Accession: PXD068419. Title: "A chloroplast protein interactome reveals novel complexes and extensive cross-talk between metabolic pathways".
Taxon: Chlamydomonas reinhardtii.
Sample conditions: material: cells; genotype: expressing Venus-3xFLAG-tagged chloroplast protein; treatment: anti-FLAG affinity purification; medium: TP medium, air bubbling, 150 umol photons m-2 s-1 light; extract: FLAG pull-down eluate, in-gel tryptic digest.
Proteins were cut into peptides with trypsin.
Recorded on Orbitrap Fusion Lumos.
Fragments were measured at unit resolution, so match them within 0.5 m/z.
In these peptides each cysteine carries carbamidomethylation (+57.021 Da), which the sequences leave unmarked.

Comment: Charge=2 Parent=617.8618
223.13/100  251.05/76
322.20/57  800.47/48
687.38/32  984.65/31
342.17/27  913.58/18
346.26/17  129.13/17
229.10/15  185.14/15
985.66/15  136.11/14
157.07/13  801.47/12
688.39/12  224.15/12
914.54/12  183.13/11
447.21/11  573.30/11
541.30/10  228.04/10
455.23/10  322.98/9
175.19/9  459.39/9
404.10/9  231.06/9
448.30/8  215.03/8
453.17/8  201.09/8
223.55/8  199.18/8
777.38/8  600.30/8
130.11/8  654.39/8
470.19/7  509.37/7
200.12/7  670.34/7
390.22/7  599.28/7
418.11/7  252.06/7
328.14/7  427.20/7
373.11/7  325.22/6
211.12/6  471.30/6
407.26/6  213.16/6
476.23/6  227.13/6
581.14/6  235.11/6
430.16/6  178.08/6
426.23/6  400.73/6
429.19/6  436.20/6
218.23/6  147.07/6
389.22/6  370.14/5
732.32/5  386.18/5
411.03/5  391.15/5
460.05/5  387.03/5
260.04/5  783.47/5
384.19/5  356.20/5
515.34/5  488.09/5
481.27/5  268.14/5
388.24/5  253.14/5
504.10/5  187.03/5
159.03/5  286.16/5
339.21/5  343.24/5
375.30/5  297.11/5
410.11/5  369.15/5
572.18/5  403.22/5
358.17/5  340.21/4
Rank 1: SYALINNLKAK (prob. 99%)
Mods: none | Precursor error: +0.7 ppm | Intensity explained: 49% | Bonds covered: 9 of 10 | Organism: Chlamydomonas reinhardtii | Observed mass: 1233.709 Da
Peak annotations:
129.13	y1-H2O
136.11	immonium Y
147.07	y1
201.09	y2-NH3
218.23	y2
223.13	a2
251.05	b2
322.20	b3
346.26	y3
407.26	a4
459.39	y4
573.30	y5
670.34	y6-NH3
687.38	y6
688.39	y6 M+1
783.47	y7-NH3
800.47	y7
801.47	y7 M+1
913.58	y8
914.54	y8 M+1
984.65	y9
985.66	y9 M+1